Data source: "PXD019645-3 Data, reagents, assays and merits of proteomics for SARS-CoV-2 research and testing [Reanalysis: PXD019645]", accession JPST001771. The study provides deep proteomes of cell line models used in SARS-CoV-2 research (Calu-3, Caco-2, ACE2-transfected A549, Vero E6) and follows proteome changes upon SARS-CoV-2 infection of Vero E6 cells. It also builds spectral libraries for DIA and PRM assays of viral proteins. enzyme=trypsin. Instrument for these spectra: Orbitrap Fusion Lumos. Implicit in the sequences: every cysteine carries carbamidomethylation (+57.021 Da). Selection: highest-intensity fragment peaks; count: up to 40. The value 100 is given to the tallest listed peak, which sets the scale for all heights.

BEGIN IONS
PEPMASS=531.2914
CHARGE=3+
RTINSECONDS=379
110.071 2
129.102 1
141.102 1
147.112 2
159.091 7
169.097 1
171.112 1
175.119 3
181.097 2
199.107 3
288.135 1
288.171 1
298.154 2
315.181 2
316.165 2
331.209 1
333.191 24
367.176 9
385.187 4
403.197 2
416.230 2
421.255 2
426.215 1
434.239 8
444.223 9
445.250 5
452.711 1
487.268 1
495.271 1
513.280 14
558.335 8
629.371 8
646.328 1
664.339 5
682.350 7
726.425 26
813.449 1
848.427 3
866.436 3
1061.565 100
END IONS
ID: ALVHSSSPSPALNGVR
Confidence in the match: almost certain, 99%
Modified residues: none
Elemental formula: C68H114N22O22
Monoisotopic mass: 1590.8478 Da
Precursor mass error: +2.9 ppm
Share of listed intensity explained: 27%
Bonds covered: 9 of 15
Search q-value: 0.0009
Assignments: imm H = 110.07; y1 = 175.12; y3 = 331.21; b4 = 421.26; y4 = 445.25; y5 = 558.34; y6 = 629.37; y13-NH3^2+ = 646.33; b7-H2O = 664.34; b7 = 682.35; y7 = 726.43; y8 = 813.45; b9-H2O = 848.43; b9 = 866.44